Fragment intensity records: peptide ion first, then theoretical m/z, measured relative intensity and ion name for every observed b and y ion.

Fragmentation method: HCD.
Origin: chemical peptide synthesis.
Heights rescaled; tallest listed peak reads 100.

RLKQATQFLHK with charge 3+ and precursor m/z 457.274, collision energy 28
1086.642 | 38 [b9] / 973.558 | 12 [b8] / 844.468 | 38 [y7] / 773.430 | 56 [y6]
698.431 | 6 [b6] / 672.383 | 50 [y5] / 612.354 | 100 [b10²⁺] / 597.383 | 25 [b5]
544.324 | 75 [y4] / 543.825 | 19 [b9²⁺] / 487.283 | 25 [b8²⁺] / 413.748 | 12 [b7²⁺]
398.287 | 69 [b3] / 397.256 | 25 [y3] / 387.219 | 19 [y6²⁺] / 349.719 | 19 [b6²⁺]
299.195 | 38 [b5²⁺] / 284.172 | 56 [y2] / 270.192 | 31 [b2] / 263.677 | 25 [b4²⁺]
147.113 | 75 [y1]

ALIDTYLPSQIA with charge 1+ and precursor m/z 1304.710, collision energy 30
790.435 | 18 [b7] / 677.350 | 65 [b6] / 628.366 | 32 [y6] / 515.282 | 100 [y5]
514.287 | 21 [b5] / 418.230 | 6 [y4] / 413.239 | 18 [b4] / 331.198 | 7 [y3]
298.213 | 11 [b3] / 185.128 | 9 [b2]

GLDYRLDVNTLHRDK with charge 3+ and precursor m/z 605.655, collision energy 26
1260.658 | 3 [b11] / 1147.574 | 10 [b10] / 1046.526 | 13 [b9] / 932.484 | 19 [b8]
883.474 | 13 [y7] / 834.926 | 19 [b14²⁺] / 833.415 | 61 [b7] / 822.926 | 32 [y13²⁺]
769.432 | 23 [y6] / 765.413 | 26 [y12²⁺] / 699.362 | 6 [b12²⁺] / 668.384 | 32 [y5]
574.291 | 23 [b10²⁺] / 555.300 | 100 [y4] / 549.289 | 13 [y9²⁺] / 523.767 | 6 [b9²⁺]
491.775 | 87 [y8²⁺] / 442.241 | 19 [y7²⁺] / 418.241 | 16 [y3] / 385.219 | 16 [y6²⁺]
334.696 | 13 [y5²⁺] / 286.140 | 10 [b3] / 278.154 | 19 [y4²⁺] / 262.140 | 6 [y2]
171.113 | 23 [b2] / 147.113 | 26 [y1]

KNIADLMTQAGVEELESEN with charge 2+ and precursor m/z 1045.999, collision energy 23
1613.820 | 9 [b15] / 1500.736 | 13 [b14] / 1436.621 | 8 [y13] / 1371.694 | 18 [b13]
1305.580 | 28 [y12] / 1242.651 | 50 [b12] / 1204.533 | 21 [y11] / 1143.583 | 12 [b11]
1086.561 | 81 [b10] / 1076.474 | 41 [y10] / 1015.524 | 57 [b9] / 1005.437 | 35 [y9]
979.972 | 46 [b18²⁺] / 948.416 | 10 [y8] / 915.451 | 35 [b17²⁺] / 887.466 | 51 [b8]
871.935 | 70 [b16²⁺] / 849.347 | 42 [y7] / 807.414 | 32 [b15²⁺] / 786.418 | 100 [b7]
750.872 | 49 [b14²⁺] / 720.305 | 25 [y6] / 686.350 | 14 [b13²⁺] / 655.377 | 49 [b6]
591.262 | 37 [y5] / 542.293 | 39 [b5] / 478.178 | 44 [y4] / 427.266 | 25 [b4]
356.229 | 21 [b3] / 349.135 | 60 [y3] / 262.103 | 19 [y2] / 133.061 | 31 [y1]